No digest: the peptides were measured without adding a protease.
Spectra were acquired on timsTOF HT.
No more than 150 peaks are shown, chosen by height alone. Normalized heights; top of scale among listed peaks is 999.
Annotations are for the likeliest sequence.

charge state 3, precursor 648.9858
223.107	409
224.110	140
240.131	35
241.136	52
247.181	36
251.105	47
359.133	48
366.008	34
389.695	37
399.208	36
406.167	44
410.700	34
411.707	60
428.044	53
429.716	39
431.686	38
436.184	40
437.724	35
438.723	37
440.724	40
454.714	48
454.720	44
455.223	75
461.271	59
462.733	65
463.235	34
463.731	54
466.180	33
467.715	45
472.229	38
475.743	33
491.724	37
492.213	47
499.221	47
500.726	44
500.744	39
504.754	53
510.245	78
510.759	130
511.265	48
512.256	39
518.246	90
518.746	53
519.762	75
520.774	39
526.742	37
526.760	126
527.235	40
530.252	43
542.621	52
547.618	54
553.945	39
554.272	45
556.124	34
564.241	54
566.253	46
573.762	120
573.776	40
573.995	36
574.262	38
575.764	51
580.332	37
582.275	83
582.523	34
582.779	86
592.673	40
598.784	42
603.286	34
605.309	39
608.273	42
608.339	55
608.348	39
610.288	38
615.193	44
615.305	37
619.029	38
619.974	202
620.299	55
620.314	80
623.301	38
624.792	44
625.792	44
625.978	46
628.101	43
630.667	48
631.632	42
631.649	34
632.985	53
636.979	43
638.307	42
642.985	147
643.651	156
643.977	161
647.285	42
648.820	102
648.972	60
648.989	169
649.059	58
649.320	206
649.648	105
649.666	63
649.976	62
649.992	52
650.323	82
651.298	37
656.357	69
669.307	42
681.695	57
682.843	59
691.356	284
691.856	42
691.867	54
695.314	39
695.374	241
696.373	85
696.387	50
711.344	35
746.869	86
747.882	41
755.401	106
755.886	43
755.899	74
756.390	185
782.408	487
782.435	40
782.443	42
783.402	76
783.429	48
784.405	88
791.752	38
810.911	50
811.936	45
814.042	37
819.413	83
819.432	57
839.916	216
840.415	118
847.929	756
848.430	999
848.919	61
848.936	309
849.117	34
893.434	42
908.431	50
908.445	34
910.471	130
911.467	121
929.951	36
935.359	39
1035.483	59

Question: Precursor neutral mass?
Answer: Evaluating 3 × (m/z − 1.00728) gives 1943.936 Da.

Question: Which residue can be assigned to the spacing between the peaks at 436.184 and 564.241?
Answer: The difference is 128.057, which corresponds to glutamine (Q), residue mass 128.059.

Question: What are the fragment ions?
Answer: 461.271 (y_4), 608.339 (y_5 +F), 695.374 (y_6 +S), 782.408 (y_7 +S), 910.471 (y_8 +Q), 519.762 (y_9²⁺ +Q), 691.356 (y_12²⁺ +KSQ), 819.413 (y_14²⁺ +QQ), 847.929 (y_15²⁺ +G), 619.974 (y_16³⁺ +Y), 251.105 (b_2 +SY), 436.184 (b_4 +GQ), 564.241 (b_5 +Q), 1035.483 (b_9), 518.246 (b_9²⁺), 582.275 (b_10²⁺ +Q), 669.307 (b_12²⁺ +SS), 893.434 (y_8-NH3), 510.759 (y_9-H2O²⁺), 682.843 (y_12-NH3²⁺), 746.869 (y_13-NH3²⁺), 810.911 (y_14-NH3²⁺), 573.762 (b_10-NH3²⁺), 223.107 (a_2), 642.985 (precursor-H2O³⁺), 648.989 (precursor³⁺), 224.110 (a_2 13C), 511.265 (y_9-H2O²⁺ 13C), 518.746 (b_9²⁺ 13C), 574.262 (b_10-NH3²⁺ 13C), 582.779 (b_10²⁺ 13C), 620.314 (y_16³⁺ 13C), 649.320 (precursor³⁺ 13C), 691.856 (y_12²⁺ 13C), 696.373 (y_6 13C), 848.430 (y_15²⁺ 13C), 848.936 (y_15²⁺ 13C2), 911.467 (y_8 13C)

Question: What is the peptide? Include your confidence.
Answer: SYGQQKSQQQSSFSQVK
Match confidence: very high
Alternative assignments: none close